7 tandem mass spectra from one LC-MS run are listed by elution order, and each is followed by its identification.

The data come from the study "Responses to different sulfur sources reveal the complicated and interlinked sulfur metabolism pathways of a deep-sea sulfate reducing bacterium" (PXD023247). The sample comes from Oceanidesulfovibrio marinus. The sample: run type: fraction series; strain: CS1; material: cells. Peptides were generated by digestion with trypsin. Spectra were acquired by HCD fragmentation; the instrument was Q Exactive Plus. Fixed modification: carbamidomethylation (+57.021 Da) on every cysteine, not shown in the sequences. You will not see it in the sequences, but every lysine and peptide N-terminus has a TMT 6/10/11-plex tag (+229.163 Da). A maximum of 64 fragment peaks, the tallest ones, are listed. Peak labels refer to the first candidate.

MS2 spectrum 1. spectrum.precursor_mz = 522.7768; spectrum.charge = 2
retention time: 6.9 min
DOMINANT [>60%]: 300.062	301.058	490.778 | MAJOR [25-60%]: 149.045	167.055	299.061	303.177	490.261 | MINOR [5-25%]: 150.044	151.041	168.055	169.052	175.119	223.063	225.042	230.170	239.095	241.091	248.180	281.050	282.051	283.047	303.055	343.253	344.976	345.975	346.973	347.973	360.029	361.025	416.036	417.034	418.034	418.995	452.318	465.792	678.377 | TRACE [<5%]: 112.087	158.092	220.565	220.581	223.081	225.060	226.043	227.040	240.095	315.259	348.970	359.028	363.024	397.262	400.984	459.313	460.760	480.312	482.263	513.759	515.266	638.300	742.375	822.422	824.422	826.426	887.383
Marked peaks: 175.119 y1+ +R; 303.177 y3+ +GA; 343.253 b1+ +L; 480.312 b2+ +H; 742.375 b4+ +M(ox)D; 158.092 y1-NH3+; 638.300 y6-CH4SO+; 678.377 b4-CH4SO+; 315.259 a1+; 452.318 a2+; 490.778 precursor-CH4SO++; 112.087 imm(R-NH3); 230.170 tag ion
Likeliest peptide: LHM(ox)DGAR (confidence 0.90)
Modifications: oxidation on M3
Chemical formula: C40[13C]4H74N13[15N]O13S
Matched intensity: 23%
Backbone bonds with an ion: 4 of 6
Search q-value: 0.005
Residues the ladder does not order: M3-D4, G5-A6

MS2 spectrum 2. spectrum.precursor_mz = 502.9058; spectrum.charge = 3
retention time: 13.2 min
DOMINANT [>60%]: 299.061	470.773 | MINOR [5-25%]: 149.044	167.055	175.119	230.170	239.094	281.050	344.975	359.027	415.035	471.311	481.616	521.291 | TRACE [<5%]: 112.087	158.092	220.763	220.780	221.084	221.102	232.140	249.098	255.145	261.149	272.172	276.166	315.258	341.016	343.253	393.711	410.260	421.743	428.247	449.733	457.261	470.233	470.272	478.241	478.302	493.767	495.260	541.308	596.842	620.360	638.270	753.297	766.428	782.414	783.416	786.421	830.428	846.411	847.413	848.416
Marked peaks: 175.119 y1+ +R; 232.140 y2+ +G; 521.291 b2+ +YQ; 620.360 b3+ +V; 158.092 y1-NH3+; 478.241 y4-CH4SO+; 638.270 y5-CH4SO+; 112.087 imm(R-NH3); 230.170 tag ion
Likeliest peptide: YQVANCYM(ox)GR (confidence 0.90)
Modifications: oxidation on M8
Chemical formula: C61[13C]4H100N17[15N]O19S2
Matched intensity: 9%
Backbone bonds with an ion: 4 of 9
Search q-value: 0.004
Residues the ladder does not order: Y1-Q2, A4-M8

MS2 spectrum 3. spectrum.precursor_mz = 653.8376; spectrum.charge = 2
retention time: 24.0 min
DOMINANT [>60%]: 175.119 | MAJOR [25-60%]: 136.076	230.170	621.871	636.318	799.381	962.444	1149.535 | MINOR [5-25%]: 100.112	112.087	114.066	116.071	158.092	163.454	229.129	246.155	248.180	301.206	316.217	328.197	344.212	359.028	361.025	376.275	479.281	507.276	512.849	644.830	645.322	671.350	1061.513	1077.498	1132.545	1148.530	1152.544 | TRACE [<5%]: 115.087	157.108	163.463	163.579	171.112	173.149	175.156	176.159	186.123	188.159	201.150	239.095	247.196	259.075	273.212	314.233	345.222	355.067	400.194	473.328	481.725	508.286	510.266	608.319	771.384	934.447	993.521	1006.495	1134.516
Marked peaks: 175.119 y1+ +R; 246.155 y2+ +A; 345.222 y3+ +V; 508.286 y4+ +Y; 671.350 y5+ +Y; 344.212 b1+ +N; 507.276 b2+ +Y; 636.318 b3+ +E; 799.381 b4+ +Y; 962.444 b5+ +Y; 1061.513 b6+ +V; 1132.545 b7+ +A; 157.108 y1-H2O+; 158.092 y1-NH3+; 229.129 y2-NH3+; 328.197 y3-NH3+; 316.217 a1+; 479.281 a2+; 608.319 a3+; 771.384 a4+; 934.447 a5+; 644.830 precursor-H2O++; 645.322 precursor-NH3++; 171.112 VA internal; 112.087 imm(R-NH3); 136.076 imm(Y); 230.170 tag ion
Likeliest peptide: NYEYYVAR (confidence 0.99)
Modifications: only the fixed ones
Chemical formula: C58[13C]4H88N13[15N]O17
Matched intensity: 66%
Backbone bonds with an ion: 7 of 7
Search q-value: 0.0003
Residues the ladder does not order: none

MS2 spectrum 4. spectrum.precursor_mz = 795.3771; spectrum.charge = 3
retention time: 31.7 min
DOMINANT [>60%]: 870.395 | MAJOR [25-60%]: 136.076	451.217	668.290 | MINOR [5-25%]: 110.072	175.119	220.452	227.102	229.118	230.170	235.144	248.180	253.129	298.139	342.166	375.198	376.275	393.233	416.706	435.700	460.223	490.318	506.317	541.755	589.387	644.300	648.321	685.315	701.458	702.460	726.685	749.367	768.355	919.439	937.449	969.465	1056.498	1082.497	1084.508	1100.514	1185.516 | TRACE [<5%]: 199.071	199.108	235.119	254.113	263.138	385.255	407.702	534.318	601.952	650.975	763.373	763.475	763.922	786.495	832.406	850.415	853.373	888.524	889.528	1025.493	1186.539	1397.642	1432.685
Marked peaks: 175.119 y1+ +R; 375.198 y3+ +AE; 644.300 y6+ +GPD; 870.395 y8+ +PE; 435.700 y8++; 969.465 y9+ +V; 1056.498 y10+ +S; 648.321 b4+; 749.367 b5+ +T; 850.415 b6+ +T; 937.449 b7+ +S; 1100.514 b8+ +Y; 853.373 y8-NH3+; 832.406 b6-H2O+; 919.439 b7-H2O+; 1082.497 b8-H2O+; 1397.642 b11-H2O+; 199.108 PE-CO internal; 227.102 PE internal; 229.118 VE internal; 235.144 YV-CO internal; 263.138 YV internal; 451.217 TSYV internal; 136.076 imm(Y); 230.170 tag ion
Likeliest peptide: M(ox)DGVTTSYVESVPEGPDAER (confidence 0.99)
Modifications: oxidation on M1
Chemical formula: C97[13C]4H159N24[15N]O39S
Matched intensity: 57%
Backbone bonds with an ion: 11 of 19
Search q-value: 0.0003
Residues the ladder does not order: M1-V4, V9-E10, P13-E14, G15-D17, A18-E19

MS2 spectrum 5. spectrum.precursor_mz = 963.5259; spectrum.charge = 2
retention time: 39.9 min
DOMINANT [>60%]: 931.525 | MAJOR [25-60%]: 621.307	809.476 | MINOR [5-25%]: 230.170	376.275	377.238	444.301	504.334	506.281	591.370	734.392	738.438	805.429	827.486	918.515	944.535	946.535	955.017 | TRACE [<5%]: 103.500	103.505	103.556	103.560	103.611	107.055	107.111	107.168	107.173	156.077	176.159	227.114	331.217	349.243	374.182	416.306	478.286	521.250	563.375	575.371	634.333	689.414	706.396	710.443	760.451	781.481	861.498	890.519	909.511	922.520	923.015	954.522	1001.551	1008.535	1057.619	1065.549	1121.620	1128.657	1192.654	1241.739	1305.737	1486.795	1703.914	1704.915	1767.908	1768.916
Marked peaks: 376.275 y1+ +K; 504.334 y2+ +Q; 575.371 y3+ +A; 689.414 y4+ +N; 760.451 y5+ +A; 861.498 y6+ +T; 1008.535 y7+ +M(ox); 1121.620 y8+ +I; 1192.654 y9+ +A; 1305.737 y10+ +I; 377.238 b1+ +F; 506.281 b2+ +E; 621.307 b3+ +D; 734.392 b4+ +I; 805.429 b5+ +A; 918.515 b6+ +I; 1065.549 b7+ +M(ox); 944.535 y7-CH4SO+; 1057.619 y8-CH4SO+; 1128.657 y9-CH4SO+; 1241.739 y10-CH4SO+; 1001.551 b7-CH4SO+; 349.243 a1+; 478.286 a2+; 706.396 a4+; 890.519 a6+; 931.525 precursor-CH4SO++; 954.522 precursor-H2O++; 955.017 precursor-NH3++; 230.170 tag ion
Likeliest peptide: FEDIAIM(ox)TANAQK (confidence 0.99)
Modifications: oxidation on M7
Chemical formula: C79[13C]8H142N18[15N]2O26S
Matched intensity: 63%
Backbone bonds with an ion: 12 of 12
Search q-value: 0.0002
Residues the ladder does not order: none

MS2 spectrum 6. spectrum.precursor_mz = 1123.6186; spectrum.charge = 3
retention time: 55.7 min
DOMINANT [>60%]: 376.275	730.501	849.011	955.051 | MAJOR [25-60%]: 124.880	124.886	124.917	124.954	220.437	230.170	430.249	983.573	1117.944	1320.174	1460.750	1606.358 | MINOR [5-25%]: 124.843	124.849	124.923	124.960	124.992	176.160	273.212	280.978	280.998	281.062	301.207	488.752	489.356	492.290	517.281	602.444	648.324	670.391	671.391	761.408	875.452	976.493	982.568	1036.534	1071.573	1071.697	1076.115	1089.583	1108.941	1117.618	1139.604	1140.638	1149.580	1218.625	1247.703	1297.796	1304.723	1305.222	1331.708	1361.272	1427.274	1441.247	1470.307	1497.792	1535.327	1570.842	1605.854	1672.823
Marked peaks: 376.275 y1+ +K; 489.356 y2+ +I; 602.444 y3+ +L; 730.501 y4+ +Q; 1071.697 y7+ +LID; 1297.796 y9+ +PE; 849.011 y13++; 955.051 y15++ +PD; 1076.115 y17++ +IE; 1140.638 y18++ +E; 1247.703 y20++ +TI; 1304.723 y21++ +N; 1361.272 y22++ +L; 1470.307 y24++ +SM; 301.207 b1+ +A; 430.249 b2+ +E; 517.281 b3+ +S; 648.324 b4+ +M; 761.408 b5+ +L; 875.452 b6+ +N; 976.493 b7+ +T; 1089.583 b8+ +I; 1218.625 b9+ +E; 1331.708 b10+ +I; 1460.750 b11+ +E; 1672.823 b13+ +PD; 1036.534 b17++; 1149.580 b19++ +PE; 1320.174 b22++ +LID; 1071.573 b8-H2O+; 273.212 a1+; 1117.618 precursor-H2O+++; 1117.944 precursor-NH3+++; 230.170 tag ion; 1305.222 y21++ 13C
Likeliest peptide: AESMLNTIEIEPDTAARPELIDQLIK (confidence 0.99)
Modifications: only the fixed ones
Chemical formula: C142[13C]8H252N34[15N]2O48S
Matched intensity: 62%
Backbone bonds with an ion: 18 of 25
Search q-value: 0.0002
Residues the ladder does not order: P12-D13, T14-R17, P18-E19, L20-D22

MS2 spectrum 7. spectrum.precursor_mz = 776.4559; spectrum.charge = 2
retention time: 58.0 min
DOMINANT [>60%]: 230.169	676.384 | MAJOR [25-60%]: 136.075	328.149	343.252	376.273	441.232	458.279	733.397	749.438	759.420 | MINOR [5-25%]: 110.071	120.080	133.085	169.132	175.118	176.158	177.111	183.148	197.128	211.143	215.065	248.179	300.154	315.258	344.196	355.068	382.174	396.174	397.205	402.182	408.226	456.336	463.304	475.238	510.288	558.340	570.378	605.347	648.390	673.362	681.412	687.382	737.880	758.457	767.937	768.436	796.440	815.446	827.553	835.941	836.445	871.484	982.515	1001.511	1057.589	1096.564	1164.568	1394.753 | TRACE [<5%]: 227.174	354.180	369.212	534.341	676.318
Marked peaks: 376.273 y1+ +K; 463.304 y2+ +S; 534.341 y3+ +A; 681.412 y4+ +F; 796.440 y5+ +D; 982.515 y6+ +W; 1096.564 y7+ +N; 343.252 b1+ +L; 456.336 b2+ +I; 570.378 b3+ +N; 871.484 b5+ +WD; 1001.511 b6-NH3+; 315.258 a1+; 767.937 precursor-NH3++; 120.080 imm(F); 230.169 tag ion; 768.436 precursor-NH3++ 13C
Likeliest peptide: LINWDFASK (confidence 0.90)
Modifications: only the fixed ones
Chemical formula: C68[13C]8H116N14[15N]2O18
Matched intensity: 28%
Backbone bonds with an ion: 8 of 8
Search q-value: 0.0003
Residues the ladder does not order: none
Likely interfering peptide: LSQEQADYIGVPVEGPFKPDHYR [z=4] - 175.118 y1+; 475.238 y3+; 558.340 b3+; 687.382 b4+; 815.446 b5+; 1164.568 b8+